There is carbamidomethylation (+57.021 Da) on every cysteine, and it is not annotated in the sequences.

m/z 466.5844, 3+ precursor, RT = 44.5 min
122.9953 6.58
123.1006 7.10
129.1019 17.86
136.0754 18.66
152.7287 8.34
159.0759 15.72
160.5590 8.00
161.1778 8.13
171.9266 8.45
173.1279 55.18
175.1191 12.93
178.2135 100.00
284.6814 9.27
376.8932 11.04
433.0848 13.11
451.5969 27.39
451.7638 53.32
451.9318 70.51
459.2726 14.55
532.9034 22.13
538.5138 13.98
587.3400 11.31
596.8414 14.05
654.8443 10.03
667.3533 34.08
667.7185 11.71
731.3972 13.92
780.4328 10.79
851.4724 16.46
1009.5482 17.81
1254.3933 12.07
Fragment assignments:
* 173.1279 = a2
* 667.3533 = y4
* 136.0754 = imm Y
* 1009.5482 = y8
* 851.4724 = y6
* 731.3972 = b8
* 175.1191 = y1
* 780.4328 = y5
Potential peptides: {"TVSTGTALSK[GG]YR": 0.90}
Mods: a diglycine remnant of ubiquitin on K10
Formula: C59H100N18O21
Theoretical neutral mass: 1396.7310 Da
Mass error: +0.2 ppm
Matched intensity: 27%
Bond coverage: 5 of 11
Protein match: Optineurin (OPTN, Q96CV9)
Residues: 204-215
Measured neutral mass: 1396.731 Da

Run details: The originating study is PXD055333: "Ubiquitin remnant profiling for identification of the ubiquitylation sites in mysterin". Sample origin: Homo sapiens. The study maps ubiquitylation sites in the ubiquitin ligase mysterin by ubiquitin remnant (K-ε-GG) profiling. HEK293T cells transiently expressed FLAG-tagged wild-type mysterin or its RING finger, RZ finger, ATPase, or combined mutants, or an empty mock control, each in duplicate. Cleavage enzyme: trypsin. MS instrument: Orbitrap Fusion Lumos | fragmentation: HCD.